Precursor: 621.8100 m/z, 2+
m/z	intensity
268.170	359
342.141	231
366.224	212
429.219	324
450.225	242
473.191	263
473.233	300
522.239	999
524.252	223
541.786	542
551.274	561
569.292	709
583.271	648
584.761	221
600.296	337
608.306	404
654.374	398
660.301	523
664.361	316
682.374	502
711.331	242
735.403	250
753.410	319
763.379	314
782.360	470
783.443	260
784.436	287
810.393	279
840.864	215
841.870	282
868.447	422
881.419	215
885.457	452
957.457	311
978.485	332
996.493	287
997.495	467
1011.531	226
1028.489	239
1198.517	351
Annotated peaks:
| m/z | ion |
|---|---|
| 569.29 | b6 |
| 583.27 | internal PADLAD |
| 551.27 | b6-H2O |
| 682.37 | b7 |
| 868.45 | b9 |
| 268.17 | b3-H2O |
| 978.49 | b10-H2O |
| 753.41 | b8 |
| 664.36 | b7-H2O |
| 957.46 | y9 |
| 996.49 | b10 |
| 473.19 | y4-NH3 |
| 735.40 | b8-H2O |
| 1028.49 | y10 |
Peptide: LTAPADLADQVE (99%)
Chemical formula: C53H87N13O21
Theoretical neutral mass: 1241.6139 Da
Precursor error: -6.8 ppm
Cleavages seen: 7 of 11
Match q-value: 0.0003
Protein's organism: Caulobacter vibrioides
Observed mass: 1241.605 Da
Peptide ends: one end was not made by the enzyme
Residues the ladder does not order: L1-T2, P4-D6, V11-E12

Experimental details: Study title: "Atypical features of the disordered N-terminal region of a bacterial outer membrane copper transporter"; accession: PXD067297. Sample organism: Caulobacter vibrioides NA1000. Proteolytic enzyme: trypsin. The data come from timsTOF Pro.